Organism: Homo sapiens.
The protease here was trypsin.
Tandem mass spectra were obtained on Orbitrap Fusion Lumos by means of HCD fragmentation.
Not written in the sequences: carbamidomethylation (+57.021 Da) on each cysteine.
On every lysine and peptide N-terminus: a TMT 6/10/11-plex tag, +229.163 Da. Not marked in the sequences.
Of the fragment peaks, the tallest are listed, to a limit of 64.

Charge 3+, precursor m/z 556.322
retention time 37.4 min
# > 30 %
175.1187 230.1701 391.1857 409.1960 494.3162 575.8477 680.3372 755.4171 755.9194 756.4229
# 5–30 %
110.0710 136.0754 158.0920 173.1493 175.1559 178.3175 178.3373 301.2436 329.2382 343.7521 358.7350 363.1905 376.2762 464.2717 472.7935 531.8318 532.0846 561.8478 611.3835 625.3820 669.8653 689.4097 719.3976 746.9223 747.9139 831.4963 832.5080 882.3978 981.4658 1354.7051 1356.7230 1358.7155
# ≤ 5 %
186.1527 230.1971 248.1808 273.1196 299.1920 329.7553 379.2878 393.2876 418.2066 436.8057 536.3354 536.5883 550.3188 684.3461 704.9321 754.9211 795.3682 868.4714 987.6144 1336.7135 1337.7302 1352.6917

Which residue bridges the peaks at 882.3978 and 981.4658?
Gap: 99.0680 | Match: valine (V) | Residue mass: 99.0684

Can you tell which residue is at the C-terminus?
Arginine, symbol R.

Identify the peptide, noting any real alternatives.
VKVSDYVQDR, high

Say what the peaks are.
136.0754 (imm. Y), 158.0920 (y1-NH3), 175.1187 (y1), 230.1701 (cleaved tag), 273.1196 (y2-NH3), 301.2436 (a1), 329.2382 (b1), 343.7521 (b2(2+)), 393.2876 (b3(2+)), 418.2066 (y3), 436.8057 (b4(2+)), 494.3162 (b5(2+)), 550.3188 (prec-H2O(3+)), 575.8477 (b6(2+)), 625.3820 (b7(2+)), 669.8653 (y9(2+)), 680.3372 (y5), 689.4097 (b8(2+)), 746.9223 (b9(2+)), 795.3682 (y6), 882.3978 (y7), 981.4658 (y8), 987.6144 (b5)

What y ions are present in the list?
y1, y3, y5, y6, y7, y8 and y9.

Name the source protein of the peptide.
tRNA (guanine-N(7)-)-methyltransferase (METTL1, Q9UBP6), residues 110 to 119.

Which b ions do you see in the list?
b1, b2, b3, b4, b5, b6, b7, b8 and b9.

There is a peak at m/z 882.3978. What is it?
Identity of m/z 882.3978: y7 - the last 7 residues (SDYVQDR), charge 1+.